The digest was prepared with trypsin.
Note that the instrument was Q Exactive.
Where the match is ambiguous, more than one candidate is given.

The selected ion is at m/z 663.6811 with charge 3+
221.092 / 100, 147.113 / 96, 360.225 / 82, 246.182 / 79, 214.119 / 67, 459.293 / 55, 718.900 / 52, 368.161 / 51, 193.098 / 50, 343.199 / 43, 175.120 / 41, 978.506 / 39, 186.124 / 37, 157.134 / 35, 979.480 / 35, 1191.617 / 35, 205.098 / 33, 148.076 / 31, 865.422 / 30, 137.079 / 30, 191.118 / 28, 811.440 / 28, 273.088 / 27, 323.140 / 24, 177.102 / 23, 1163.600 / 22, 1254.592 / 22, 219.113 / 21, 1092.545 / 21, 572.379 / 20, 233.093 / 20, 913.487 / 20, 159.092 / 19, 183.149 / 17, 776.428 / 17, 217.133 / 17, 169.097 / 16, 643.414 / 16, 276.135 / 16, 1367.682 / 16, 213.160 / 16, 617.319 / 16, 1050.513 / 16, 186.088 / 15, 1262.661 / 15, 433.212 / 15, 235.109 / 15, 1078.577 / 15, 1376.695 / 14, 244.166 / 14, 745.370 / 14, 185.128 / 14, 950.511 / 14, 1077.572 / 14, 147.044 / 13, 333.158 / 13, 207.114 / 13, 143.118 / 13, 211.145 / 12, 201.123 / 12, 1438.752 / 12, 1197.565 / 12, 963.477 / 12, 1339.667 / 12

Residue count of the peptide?
The peptide is 17 residues long.

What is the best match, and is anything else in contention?
1. YGFANPFRTEYAIVNVK: firm

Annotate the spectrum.
y1 +K = 147.11; y2 +V = 246.18; y3 +N = 360.23; y4 +V = 459.29; y5 +I = 572.38; y6 +A = 643.41; y12++ = 718.90; y14++ +AN = 811.44; y16++ +GF = 913.49; b2 +YG = 221.09; b3 +F = 368.16; y3-NH3 = 343.20; a2 = 193.10; internal GFA = 276.14; internal FAN = 333.16

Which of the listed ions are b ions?
b2 and b3.

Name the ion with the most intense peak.
The peak at m/z 221.092 is b2: the first 2 residues (YG), charge 1+.

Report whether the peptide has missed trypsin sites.
Uncut after R8; total 1.